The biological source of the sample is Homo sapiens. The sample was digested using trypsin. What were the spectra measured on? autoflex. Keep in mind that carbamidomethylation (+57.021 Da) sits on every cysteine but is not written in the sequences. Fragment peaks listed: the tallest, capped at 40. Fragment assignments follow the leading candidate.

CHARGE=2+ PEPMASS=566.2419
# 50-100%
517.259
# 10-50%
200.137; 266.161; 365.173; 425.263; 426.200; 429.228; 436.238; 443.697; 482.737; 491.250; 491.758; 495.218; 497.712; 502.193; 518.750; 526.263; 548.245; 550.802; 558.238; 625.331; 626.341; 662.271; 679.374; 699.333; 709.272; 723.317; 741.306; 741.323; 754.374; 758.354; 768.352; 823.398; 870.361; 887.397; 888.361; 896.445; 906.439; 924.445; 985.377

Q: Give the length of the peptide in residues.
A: It has 8 residues.

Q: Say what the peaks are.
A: 266.161 b2, 497.712 y7^2+, 517.259 parent-H3PO4^2+, 699.333 y5, 709.272 b5, 758.354 b6-H3PO4, 768.352 y6-H3PO4, 887.397 b7-H3PO4, 896.445 y7-H3PO4, 985.377 b7

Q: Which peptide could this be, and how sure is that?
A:
1. HKS(ph)EFFEK	0.99

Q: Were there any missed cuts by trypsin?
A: Number missed: 1, directly after K2.